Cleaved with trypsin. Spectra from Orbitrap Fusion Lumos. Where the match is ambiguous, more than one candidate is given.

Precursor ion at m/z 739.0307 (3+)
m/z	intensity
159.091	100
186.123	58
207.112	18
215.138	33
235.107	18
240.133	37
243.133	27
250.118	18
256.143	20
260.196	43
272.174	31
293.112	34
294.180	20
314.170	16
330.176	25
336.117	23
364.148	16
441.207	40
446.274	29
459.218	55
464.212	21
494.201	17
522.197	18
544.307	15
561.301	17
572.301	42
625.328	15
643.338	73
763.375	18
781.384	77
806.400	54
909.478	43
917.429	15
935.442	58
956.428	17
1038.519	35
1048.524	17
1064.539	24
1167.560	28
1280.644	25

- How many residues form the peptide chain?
  Residues: 19.

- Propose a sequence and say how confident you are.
  SGGKELAYELEEKGYDWIK (very high)

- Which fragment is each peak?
  imm W at 159.091, y6 at 781.384, b7 at 643.338, b9 at 935.442, GK internal at 186.123, b5 at 459.218, b8 at 806.400, y2 at 260.196, y7 at 909.478, b6 at 572.301, b5-H2O at 441.207, y8 at 1038.519, YE internal at 293.112, EL-CO internal at 215.138, y3 at 446.274, y9 at 1167.560, EL internal at 243.133, y10 at 1280.644, b4 at 330.176, GYD internal at 336.117, KGYD internal at 464.212, y6-H2O at 763.375, AY-CO internal at 207.112, AY internal at 235.107, GYDW internal at 522.197, b10 at 1048.524, y4 at 561.301, ELA internal at 314.170, AYE internal at 364.148, a6 at 544.307, b9-H2O at 917.429, b7-H2O at 625.328

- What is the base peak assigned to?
  The peak at m/z 159.091 comes from imm W, that is, the immonium ion of tryptophan.

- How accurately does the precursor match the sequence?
  Theoretical m/z = 739.0354, thus error = -6.4 ppm.

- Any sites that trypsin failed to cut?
  n = 2; after K4 and K13.

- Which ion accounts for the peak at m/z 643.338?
  The peak at m/z 643.338 belongs to b7, i.e. the first 7 residues (SGGKELA), charge 1+.